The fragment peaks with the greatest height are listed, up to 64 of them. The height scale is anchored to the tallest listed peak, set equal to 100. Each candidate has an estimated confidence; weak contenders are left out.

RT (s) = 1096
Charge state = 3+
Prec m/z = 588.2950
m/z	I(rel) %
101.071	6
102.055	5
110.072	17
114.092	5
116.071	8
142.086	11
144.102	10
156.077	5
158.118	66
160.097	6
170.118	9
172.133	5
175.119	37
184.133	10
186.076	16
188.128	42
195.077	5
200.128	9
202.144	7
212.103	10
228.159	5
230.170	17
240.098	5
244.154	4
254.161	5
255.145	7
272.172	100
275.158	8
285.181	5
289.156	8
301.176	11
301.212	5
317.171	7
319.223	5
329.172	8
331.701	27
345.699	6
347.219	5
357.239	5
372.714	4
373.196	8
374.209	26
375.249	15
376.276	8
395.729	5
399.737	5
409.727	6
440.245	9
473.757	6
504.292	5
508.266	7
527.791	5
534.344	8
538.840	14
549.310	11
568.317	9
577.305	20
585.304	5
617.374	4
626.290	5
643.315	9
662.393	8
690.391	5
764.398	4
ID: [+229.1629]-GH[+15.9949]HIGAQSVEDDPR
Posterior probability: 0.70
Peaks accounted for: 175.119 is y1, 272.172 is y2, 440.245 is b2, 577.305 is b3, 289.156 is b3^2, 690.391 is b4, 345.699 is b4^2, 374.209 is b5^2, 409.727 is b6^2, 473.757 is b7^2, 254.161 is y2-H2O, 255.145 is y2-NH3, 508.266 is b8-H2O^2, 549.310 is a3, 662.393 is a4, 101.071 is Imm-Q, 102.055 is Imm-E, 110.072 is Imm-H, 230.170 is whole tag

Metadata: Organism(s): Mus musculus. Digestion protease: trypsin. Recorded with HCD fragmentation (instrument: Q Exactive).